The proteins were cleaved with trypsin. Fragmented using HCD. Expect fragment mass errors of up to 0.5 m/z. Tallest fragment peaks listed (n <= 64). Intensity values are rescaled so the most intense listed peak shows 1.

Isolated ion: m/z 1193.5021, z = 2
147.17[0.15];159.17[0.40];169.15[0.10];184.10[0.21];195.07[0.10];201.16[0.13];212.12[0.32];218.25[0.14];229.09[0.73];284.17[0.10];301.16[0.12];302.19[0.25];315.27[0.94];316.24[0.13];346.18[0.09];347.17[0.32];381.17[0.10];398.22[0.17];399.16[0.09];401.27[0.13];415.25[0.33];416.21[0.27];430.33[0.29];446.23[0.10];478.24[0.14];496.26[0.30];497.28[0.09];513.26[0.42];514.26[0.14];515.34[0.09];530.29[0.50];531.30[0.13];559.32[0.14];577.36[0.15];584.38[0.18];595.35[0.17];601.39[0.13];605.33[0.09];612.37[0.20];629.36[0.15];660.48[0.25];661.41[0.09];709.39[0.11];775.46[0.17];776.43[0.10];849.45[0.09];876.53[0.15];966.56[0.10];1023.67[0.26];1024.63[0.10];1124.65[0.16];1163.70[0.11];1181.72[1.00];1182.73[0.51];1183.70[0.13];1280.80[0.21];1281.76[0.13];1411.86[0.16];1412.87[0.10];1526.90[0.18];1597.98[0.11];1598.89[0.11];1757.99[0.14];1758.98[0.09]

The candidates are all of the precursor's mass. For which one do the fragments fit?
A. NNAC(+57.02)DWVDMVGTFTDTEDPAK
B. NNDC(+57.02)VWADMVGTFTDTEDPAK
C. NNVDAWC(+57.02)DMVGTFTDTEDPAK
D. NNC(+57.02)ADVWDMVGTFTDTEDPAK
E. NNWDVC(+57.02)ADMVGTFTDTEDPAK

E = NNWDVC(+57.02)ADMVGTFTDTEDPAK. b and y ions with a match: 15 for A, 16 for B, 16 for C, 15 for D and 20 for E.

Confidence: confident, 99%
Annotation: 1181.72: y11, 315.27: y3, 229.09: b2, 1182.73: y11 isotope, 530.29: b4, 513.26: b4-NH3, 159.17: W immonium, 415.25: b3, 212.12: b2-NH3, 430.33: y4, 1023.67: y9, 660.48: y6, 1280.80: y12, 612.37: b5-NH3, 1526.90: y14, 775.46: y7, 398.22: b3-NH3, 1124.65: y10, 1411.86: y13, 629.36: b5, 147.17: y1, 876.53: y8, 559.32: y5, 514.26: b4-NH3 isotope, 1757.99: y16, 218.25: y2, 1281.76: y12 isotope, 201.16: a2 or y2-NH3, 601.39: a5, 531.30: b4 isotope, 1163.70: y11-H2O, 1412.87: y13 isotope, 1024.63: y9 isotope, 776.43: y7 isotope, 1758.98: y16 isotope, 661.41: y6 isotope